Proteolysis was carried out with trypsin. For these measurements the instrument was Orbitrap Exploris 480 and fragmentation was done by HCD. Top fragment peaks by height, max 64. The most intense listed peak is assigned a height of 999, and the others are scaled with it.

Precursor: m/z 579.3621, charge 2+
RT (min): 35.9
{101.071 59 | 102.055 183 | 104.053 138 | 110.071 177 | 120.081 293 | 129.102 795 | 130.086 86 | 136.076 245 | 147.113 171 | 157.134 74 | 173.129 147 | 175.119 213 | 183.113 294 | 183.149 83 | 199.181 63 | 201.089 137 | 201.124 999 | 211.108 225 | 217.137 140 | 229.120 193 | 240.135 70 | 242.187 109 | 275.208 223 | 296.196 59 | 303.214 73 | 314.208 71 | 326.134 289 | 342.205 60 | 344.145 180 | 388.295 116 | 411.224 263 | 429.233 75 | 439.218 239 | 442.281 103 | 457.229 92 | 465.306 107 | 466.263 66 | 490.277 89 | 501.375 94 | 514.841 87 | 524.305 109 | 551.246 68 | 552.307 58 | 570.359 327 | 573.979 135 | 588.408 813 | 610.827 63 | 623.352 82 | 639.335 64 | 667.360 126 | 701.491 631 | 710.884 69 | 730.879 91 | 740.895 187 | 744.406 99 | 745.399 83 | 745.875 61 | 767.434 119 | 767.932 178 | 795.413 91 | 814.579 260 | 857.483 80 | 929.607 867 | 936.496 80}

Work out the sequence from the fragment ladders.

With m/z 579.3621 and charge 2+, the precursor has a neutral mass of 1156.710 Da.

Beginning at water plus a proton (19.018), read the y ions from the C-terminus:
y1 147.113: +128.095 = K
y2 275.208: +128.095 = K
y3 388.295: +113.087 = L/I
y4 501.375: +113.080 = L/I
y5 588.408: +87.033 = S
y6 701.491: +113.083 = L/I
y7 814.579: +113.088 = L/I
y8 929.607: +115.028 = D
How far from the last y ion to MH+? 228.11 = tentatively D + L/I, or E + V, or M + P, order unknown

b series, N-terminal residue first, counted from a proton (1.007):
b2 229.120: +228.113 = tentatively D + L/I, or E + V, or M + P, order unknown
b3 344.145: +115.025 = D
b4 457.229: +113.084 = L/I

So far the sequence reads <gap 228.113>DLLSLLKK, with masses in place of the unread parts. L stands for leucine or isoleucine, which have the same mass.

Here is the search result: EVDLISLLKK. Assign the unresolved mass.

- EV: calculated 228.111, observed 228.113
Whole peptide: calculated 1156.707 Da, measured 1156.710.

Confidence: 0.99
Peak assignments: a1+ 102.055; y1-H2O+ 129.102; y1-NH3+ 130.086; y1+ 147.113; a2+ 201.124; b2-H2O+ 211.108; b2+ 229.120; int LK 242.187; y2+ 275.208; int LIS-H2O 296.196; int LIS 314.208; b3-H2O+ 326.134; int DLI 342.205; b3+ 344.145; y3+ 388.295; a4+ 429.233; b4-H2O+ 439.218; b4+ 457.229; y8++ 465.306; y4+ 501.375; y9++ 514.841; b5-H2O+ 552.307; precursor-H2O++ 570.359; y5+ 588.408; b6-H2O+ 639.335; y6+ 701.491; y7+ 814.579; y8+ 929.607